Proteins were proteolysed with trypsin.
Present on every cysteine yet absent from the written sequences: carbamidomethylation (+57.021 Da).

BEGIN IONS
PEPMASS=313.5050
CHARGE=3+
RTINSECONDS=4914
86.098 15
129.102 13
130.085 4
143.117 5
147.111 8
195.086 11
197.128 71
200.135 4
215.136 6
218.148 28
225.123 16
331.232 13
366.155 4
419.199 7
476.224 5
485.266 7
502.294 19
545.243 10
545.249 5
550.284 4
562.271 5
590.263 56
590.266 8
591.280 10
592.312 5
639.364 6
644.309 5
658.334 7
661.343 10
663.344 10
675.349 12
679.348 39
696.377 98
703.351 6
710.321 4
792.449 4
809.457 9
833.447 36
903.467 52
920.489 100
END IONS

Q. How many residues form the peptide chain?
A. The peptide is 9 residues long.

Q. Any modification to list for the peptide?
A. None to report.

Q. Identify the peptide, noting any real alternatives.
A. ELGHGNLAK
Posterior probability: 99%

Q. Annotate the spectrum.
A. y1 (147.11), y2 (218.15), y3 (331.23), y5 (502.29), y7 (696.38), y8 (809.46), y1-H2O (129.10), y1-NH3 (130.09), y5-NH3 (485.27), y7-NH3 (679.35), b2-H2O (225.12), b4-H2O (419.20), b5-H2O (476.22), b6-H2O (590.27), b7-H2O (703.35), a2 (215.14), internal-GH (195.09), immonium L/I (86.10)

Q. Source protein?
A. Polyribonucleotide nucleotidyltransferase (pnp, O25812, Helicobacter pylori), residues 401 to 409.